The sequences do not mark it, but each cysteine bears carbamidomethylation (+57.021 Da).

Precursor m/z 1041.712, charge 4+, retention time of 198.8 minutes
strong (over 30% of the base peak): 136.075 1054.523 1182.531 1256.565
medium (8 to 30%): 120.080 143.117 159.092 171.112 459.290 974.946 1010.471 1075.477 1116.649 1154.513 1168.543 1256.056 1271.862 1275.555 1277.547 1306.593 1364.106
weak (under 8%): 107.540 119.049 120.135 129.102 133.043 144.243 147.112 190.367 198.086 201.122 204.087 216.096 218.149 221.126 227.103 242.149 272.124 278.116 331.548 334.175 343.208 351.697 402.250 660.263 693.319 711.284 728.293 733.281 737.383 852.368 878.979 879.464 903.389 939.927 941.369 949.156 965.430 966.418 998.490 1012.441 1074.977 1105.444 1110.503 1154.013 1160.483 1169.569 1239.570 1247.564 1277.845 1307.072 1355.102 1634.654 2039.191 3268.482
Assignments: 120.080 (Imm-F), 129.102 (y1-H2O), 136.075 (Imm-Y), 143.117 (a2), 147.112 (y1), 159.092 (Imm-W), 171.112 (b2), 198.086 (int(NT-H2O)), 201.122 (y2-NH3), 216.096 (int(NT)), 218.149 (y2), 227.103 (int(PE)), 242.149 (int(IQ)), 272.124 (int(AEA)), 334.175 (b3), 459.290 (y4), 737.383 (y6), 903.389 (b9), 966.418 (y17-NH3++), 974.946 (y17++), 1010.471 (y18++), 1054.523 (y9), 1074.977 (y19++), 1075.477 (y19++ iso1), 1110.503 (y20++), 1154.013 (y21++), 1154.513 (y21++ iso1), 1160.483 (b11), 1168.543 (y10), 1182.531 (y22++), 1247.564 (y23-NH3++), 1256.056 (y23++), 1256.565 (y23++ iso1), 1306.593 (y24++), 1355.102 (y25-NH3++)
Possible sequences:
  AVYPEGDGNWANYNTFGSAEAATSDDYKNPGYYDIQAK with an M+1 precursor: 85%
  anything else: 15%
Modified residues: none | Monoisotopic mass: 4161.8141 Da | Matched intensity: 68% | Bonds covered: 18 of 37 | Protein match: Intelectin-1 (ITLN1, Q8WWA0) | Residues: 108-145 | Species: Homo sapiens | Observed mass: 4162.819 Da (M+1 peak)

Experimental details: Species of origin: Homo sapiens. Experimental condition: fraction: 04. The sample was digested using trypsin. Fragment ions were generated by HCD.